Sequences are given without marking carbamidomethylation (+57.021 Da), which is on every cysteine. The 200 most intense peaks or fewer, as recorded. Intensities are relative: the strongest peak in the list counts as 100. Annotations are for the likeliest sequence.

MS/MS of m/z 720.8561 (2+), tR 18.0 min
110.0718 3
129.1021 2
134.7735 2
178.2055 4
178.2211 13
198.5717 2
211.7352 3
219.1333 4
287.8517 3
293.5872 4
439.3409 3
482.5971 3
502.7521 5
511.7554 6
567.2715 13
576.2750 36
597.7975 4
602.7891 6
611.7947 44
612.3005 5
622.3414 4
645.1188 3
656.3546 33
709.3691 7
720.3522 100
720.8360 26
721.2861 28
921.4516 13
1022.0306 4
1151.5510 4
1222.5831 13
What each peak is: y2 +LS 219.1333, b5 622.3414, b6 +S 709.3691, b8 +PD 921.4516, b9²⁺ +T 511.7554, b10 +E 1151.5510, b10²⁺ 576.2750, b11 +A 1222.5831, b11²⁺ 611.7947, b9-H2O²⁺ 502.7521, b10-H2O²⁺ 567.2715, b11-H2O²⁺ 602.7891, immonium H 110.0718, b11²⁺ iso1 612.3005
Proposed peptide: RHLSQSPDTEALS (confidence 99%)
Modifications: none; Chemical formula: C59H97N19O23; Calculated monoisotopic mass: 1439.7005 Da; Error: -2.0 ppm; Backbone bonds with an ion: 6 of 12; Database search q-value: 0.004; Measured neutral mass: 1439.698 Da; Termini: one end was not made by the enzyme

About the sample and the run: The sample: run type: standard; material: synthetic tryptic peptide pool. Mass spectrometer Orbitrap Fusion ETD, fragmentation HCD. Source: synthetic peptides.